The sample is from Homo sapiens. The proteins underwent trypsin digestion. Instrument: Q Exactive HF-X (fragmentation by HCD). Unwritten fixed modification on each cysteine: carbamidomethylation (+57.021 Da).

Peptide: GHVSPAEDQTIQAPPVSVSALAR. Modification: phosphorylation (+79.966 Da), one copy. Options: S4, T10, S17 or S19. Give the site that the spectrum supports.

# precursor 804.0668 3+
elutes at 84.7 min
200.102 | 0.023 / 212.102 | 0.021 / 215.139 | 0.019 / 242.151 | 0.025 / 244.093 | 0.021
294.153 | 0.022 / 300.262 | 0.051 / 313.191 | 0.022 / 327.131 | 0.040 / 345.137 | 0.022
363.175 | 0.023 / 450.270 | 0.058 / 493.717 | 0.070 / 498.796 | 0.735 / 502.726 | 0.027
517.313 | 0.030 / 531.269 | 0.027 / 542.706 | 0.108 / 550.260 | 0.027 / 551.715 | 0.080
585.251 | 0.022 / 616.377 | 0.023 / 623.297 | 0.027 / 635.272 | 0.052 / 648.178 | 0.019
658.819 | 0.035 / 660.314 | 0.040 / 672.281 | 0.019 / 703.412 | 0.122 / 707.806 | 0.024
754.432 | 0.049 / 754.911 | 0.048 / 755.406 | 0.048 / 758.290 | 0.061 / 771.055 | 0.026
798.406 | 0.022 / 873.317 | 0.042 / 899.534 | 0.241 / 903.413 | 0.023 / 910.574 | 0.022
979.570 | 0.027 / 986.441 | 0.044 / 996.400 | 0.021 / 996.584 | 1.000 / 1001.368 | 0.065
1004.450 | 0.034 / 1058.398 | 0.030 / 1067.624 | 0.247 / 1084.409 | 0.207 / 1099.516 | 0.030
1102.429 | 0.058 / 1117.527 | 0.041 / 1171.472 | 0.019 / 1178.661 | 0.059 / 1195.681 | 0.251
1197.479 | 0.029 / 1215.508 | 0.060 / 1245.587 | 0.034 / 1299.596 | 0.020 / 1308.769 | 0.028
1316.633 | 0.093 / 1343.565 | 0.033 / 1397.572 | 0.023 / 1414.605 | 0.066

Looking at b7 at 758.290, b8 at 873.317 and b9 at 1001.368, the match is with S4, not with T10. Putting the modification on S4 matches y10++ at 498.796, y10 at 996.584 and y12 at 1195.681; putting it on S17 does not. Looking at y10++ at 498.796, y10 at 996.584 and y12 at 1195.681, the match is with S4, not with S19. Site = S4; peptide = GHVS[Phospho]PAEDQTIQAPPVSVSALAR.

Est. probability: 0.99
Fragment annotation: QA internal = 200.102, TI internal = 215.139, IQ internal = 242.151, DQ internal = 244.093, b3 = 294.153, b4-H3PO4 = 363.175, y9++ = 450.270, y10++ = 498.796, b10-H3PO4++ = 502.726, y5 = 517.313, b6-H3PO4 = 531.269, b10-H2O++ = 542.706, b10++ = 551.715, y6 = 616.377, b12-H3PO4++ = 623.297, b13-H3PO4++ = 658.819, b7-H3PO4 = 660.314, b12++ = 672.281, y7 = 703.412, b13++ = 707.806, b7 = 758.290, b8 = 873.317, y9 = 899.534, y10 = 996.584, b9 = 1001.368, b10-H3PO4 = 1004.450, y11 = 1067.624, b10-H2O = 1084.409, b10 = 1102.429, b11-H3PO4 = 1117.527, y12-NH3 = 1178.661, y12 = 1195.681, b11 = 1215.508, b12-H3PO4 = 1245.587, y13 = 1308.769, b13-H3PO4 = 1316.633, b12 = 1343.565, b13-NH3 = 1397.572, b13 = 1414.605